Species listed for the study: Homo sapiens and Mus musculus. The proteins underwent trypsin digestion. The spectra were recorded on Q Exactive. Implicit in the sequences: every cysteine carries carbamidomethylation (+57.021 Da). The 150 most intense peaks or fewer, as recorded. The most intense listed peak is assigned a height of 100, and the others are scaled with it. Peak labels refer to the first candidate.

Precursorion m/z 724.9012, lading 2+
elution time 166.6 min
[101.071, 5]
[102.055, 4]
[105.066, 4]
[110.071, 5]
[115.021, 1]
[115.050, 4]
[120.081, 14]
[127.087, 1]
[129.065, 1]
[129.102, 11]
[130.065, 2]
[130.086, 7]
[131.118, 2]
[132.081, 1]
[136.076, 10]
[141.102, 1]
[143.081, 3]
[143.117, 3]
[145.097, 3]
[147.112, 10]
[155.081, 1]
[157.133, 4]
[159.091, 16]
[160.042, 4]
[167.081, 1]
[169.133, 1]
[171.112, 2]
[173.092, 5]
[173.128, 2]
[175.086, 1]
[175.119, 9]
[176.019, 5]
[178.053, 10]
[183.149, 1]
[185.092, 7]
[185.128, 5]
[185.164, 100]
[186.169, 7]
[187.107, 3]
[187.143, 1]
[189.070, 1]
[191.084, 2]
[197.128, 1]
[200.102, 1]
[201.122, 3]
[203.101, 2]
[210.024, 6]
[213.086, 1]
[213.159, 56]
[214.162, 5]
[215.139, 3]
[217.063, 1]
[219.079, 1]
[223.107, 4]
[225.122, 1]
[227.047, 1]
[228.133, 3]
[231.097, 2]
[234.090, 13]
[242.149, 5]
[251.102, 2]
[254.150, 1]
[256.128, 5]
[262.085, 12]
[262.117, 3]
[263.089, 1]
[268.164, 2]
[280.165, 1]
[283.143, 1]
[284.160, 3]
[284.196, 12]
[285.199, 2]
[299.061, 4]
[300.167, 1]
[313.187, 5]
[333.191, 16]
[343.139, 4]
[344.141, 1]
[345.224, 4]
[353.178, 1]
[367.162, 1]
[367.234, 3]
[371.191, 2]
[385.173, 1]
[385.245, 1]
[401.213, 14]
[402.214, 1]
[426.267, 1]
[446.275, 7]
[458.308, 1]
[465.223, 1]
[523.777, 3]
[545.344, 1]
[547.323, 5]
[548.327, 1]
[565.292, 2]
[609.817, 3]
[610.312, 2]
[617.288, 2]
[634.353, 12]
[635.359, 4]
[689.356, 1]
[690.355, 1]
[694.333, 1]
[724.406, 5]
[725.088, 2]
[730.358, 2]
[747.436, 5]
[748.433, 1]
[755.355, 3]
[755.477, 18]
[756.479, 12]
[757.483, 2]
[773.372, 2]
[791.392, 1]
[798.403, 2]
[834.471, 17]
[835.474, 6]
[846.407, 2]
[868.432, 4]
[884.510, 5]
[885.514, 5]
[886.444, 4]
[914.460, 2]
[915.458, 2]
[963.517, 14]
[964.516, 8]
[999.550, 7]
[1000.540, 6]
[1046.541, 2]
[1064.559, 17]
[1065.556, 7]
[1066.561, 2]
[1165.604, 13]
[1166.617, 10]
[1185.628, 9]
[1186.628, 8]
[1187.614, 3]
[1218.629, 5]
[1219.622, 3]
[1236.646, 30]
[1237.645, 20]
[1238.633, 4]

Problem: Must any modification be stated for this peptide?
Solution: No, none to report.

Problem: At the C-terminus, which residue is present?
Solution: Lysine (K).

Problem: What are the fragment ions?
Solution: y1 (147.112) | y2 (333.191) | y3 (446.275) | y4 (547.323) | y5 (634.353) | y6 (747.436) | y7 (834.471) | y8 (963.517) | y9 (1064.559) | y10 (1165.604) | y11 (1236.646) | b2 (213.159) | b3 (284.196) | b4 (385.245) | y1-H2O (129.102) | y1-NH3 (130.086) | y9-H2O (1046.541) | y9-H2O^2+ (523.777) | y11-H2O (1218.629) | y11-H2O^2+ (609.817) | b4-H2O (367.234) | a2 (185.164) | int AT-CO (145.097) | int AT-H2O (155.081) | int IA-CO (157.133) | int AT (173.092) | int SL-CO (173.128) | int TT-H2O (185.092) | int IA (185.128) | int TL-CO (187.143) | int TL-H2O (197.128) | int SL (201.122) | int TT (203.101) | int TE-H2O (213.086) | int TL (215.139) | int TE (231.097) | immonium E (102.055) | immonium W (159.091) | a2 iso1 (186.169) | b2 iso1 (214.162) | b3 iso1 (285.199) | y4 iso1 (548.327) | y5 iso1 (635.359) | y6 iso1 (748.433) | y7 iso1 (835.474) | y8 iso1 (964.516) | y9 iso1 (1065.556) | y9 iso2 (1066.561) | y10 iso1 (1166.617) | y11-H2O iso1 (1219.622) | y11 iso1 (1237.645)

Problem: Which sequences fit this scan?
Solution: VIATTESLSTLWK (firm)

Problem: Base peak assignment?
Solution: m/z: 185.164 | Ion: a2 | Description: the first 2 residues (VI), charge 1+, minus CO